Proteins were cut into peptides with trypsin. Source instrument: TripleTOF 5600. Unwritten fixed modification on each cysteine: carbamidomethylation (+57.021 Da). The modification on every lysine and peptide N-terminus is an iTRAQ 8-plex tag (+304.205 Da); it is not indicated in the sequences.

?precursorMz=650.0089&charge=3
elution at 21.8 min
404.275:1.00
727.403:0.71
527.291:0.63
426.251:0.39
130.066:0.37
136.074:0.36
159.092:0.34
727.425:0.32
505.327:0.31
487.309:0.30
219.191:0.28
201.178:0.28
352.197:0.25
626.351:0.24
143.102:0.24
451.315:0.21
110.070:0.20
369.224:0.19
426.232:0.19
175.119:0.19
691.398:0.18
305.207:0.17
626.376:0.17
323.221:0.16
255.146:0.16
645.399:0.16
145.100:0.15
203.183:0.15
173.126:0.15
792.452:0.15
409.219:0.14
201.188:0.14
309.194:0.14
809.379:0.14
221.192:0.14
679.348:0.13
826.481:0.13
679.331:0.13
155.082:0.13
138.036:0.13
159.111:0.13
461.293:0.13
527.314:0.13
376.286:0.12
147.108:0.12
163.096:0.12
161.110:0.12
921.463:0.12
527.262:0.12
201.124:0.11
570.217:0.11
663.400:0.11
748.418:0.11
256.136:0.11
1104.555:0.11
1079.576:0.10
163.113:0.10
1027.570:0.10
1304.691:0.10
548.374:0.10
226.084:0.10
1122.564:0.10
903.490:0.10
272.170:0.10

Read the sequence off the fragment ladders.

The precursor at m/z 650.0089, charge 3+, has a neutral mass of 1947.005 Da.

The y-ion series, read from the C-terminus, with a start of 19.018 (water plus a proton):
y1 175.119: +156.101 = R
y2 272.170: +97.051 = P
y3 369.224: +97.054 = P
y4 426.251: +57.027 = G
y5 527.291: +101.040 = T
y6 626.351: +99.060 = V
y7 727.403: +101.052 = T
y8 826.481: +99.078 = V
y10 1027.570: +201.089 = a gap that fits N + S (order open)
Going from the last y ion to the whole peptide (MH+): 920.44 = an unread stretch

b ladder, read from the N-terminal end, beginning with a proton (1.007):
b1 404.275: +403.268 = V with the terminal +304.21
b2 505.327: +101.052 = T
b3 691.398: +186.071 = W
b4 792.452: +101.054 = T
b? 1122.564: +330.112 = an unread stretch

Across the two ladders, b 792.452 to the complement of y 1027.570: 129.00 = E

The steps fix VTWTE[gap 201.089]VTVTGPPR, where a mass stands for residues that they leave open.

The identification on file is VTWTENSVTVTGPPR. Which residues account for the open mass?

- NS: calculated 201.075, observed 201.089
Calculated mass 1947.037 Da; observed 1947.005 Da.

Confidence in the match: firm
Marked peaks: 155.08 is int GP, 159.09 is Imm-W, 173.13 is int VT-CO, 175.12 is y1, 201.12 is int VT, 255.15 is y2-NH3, 272.17 is y2, 352.20 is y3-NH3, 369.22 is y3, 376.29 is a1, 404.28 is b1, 409.22 is y4-NH3, 426.25 is y4, 487.31 is b2-H2O, 505.33 is b2, 527.29 is y5, 626.35 is y6, 663.40 is a3, 691.40 is b3, 727.40 is y7, 792.45 is b4, 826.48 is y8, 903.49 is b5-H2O, 1027.57 is y10, 1104.56 is b7-H2O, 1122.56 is b7, 1304.69 is b9-H2O